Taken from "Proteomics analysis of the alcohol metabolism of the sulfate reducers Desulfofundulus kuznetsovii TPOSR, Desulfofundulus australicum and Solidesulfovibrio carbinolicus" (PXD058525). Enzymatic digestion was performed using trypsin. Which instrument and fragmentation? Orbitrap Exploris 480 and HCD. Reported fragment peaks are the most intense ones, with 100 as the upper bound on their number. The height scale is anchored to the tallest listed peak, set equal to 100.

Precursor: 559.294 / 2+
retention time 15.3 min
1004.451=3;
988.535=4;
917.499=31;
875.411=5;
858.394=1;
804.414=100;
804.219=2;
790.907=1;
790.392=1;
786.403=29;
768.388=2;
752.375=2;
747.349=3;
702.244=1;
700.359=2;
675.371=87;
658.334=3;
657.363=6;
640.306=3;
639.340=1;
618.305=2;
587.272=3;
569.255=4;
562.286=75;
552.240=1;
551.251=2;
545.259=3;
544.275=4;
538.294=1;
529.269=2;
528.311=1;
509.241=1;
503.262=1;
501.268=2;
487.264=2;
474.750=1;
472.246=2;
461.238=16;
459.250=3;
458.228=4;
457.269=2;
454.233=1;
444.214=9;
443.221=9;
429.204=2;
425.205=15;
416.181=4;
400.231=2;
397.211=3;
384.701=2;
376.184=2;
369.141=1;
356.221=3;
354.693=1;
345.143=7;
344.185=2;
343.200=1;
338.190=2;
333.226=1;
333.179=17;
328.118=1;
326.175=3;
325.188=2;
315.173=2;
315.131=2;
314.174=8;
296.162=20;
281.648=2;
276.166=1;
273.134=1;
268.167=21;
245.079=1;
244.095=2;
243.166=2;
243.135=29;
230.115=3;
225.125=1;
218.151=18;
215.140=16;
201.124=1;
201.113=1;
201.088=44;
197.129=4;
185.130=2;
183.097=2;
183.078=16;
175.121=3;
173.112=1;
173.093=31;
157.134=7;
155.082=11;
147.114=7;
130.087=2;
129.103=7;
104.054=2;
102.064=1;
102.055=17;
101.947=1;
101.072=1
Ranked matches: {"EAIELTQDAK": "99%"}
Modifications: none
Theoretical neutral mass: 1116.5663 Da
Explained intensity: 84%
Cleavages seen: 9 of 9
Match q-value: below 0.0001
Protein: 4-hydroxy-tetrahydrodipicolinate synthase (dapA, A0A4P6HPH8)
Position in protein: 84-93
Precursor neutral mass: 1116.573 Da
Fragment assignments:
| m/z | ion |
|---|---|
| 101.072 | immonium Q |
| 102.055 | a1 |
| 129.103 | y1-H2O |
| 130.087 | y1-NH3 |
| 147.114 | y1 |
| 157.134 | int. AI-CO |
| 173.093 | a2 |
| 183.078 | b2-H2O |
| 185.130 | int. AI |
| 197.129 | int. LT-H2O |
| 201.088 | b2 |
| 201.124 | y2-NH3 |
| 215.140 | int. LT |
| 218.151 | y2 |
| 225.125 | int. IE-H2O |
| 230.115 | int. TQ |
| 243.135 | int. IE |
| 244.095 | int. QD |
| 273.134 | y5-NH3(2+) |
| 281.648 | y5(2+) |
| 296.162 | b3-H2O |
| 314.174 | b3 |
| 315.131 | int. QDA |
| 325.188 | int. LTQ-H2O |
| 326.175 | int. ELT-H2O |
| 333.179 | y3 |
| 338.190 | y6(2+) |
| 343.200 | int. LTQ |
| 344.185 | int. ELT |
| 345.143 | int. TQD |
| 356.221 | int. IEL |
| 416.181 | int. TQDA |
| 425.205 | b4-H2O |
| 444.214 | y4-NH3 |
| 457.269 | int. IELT |
| 458.228 | int. LTQD |
| 459.250 | y8(2+) |
| 461.238 | y4 |
| 472.246 | int. ELTQ |
| 538.294 | b5-H2O |
| 544.275 | y5-H2O |
| 545.259 | y5-NH3 |
| 562.286 | y5 |
| 639.340 | b6-H2O |
| 657.363 | y6-H2O |
| 675.371 | y6 |
| 768.388 | b7-NH3 |
| 786.403 | y7-H2O |
| 804.414 | y7 |
| 917.499 | y8 |
| 988.535 | y9 |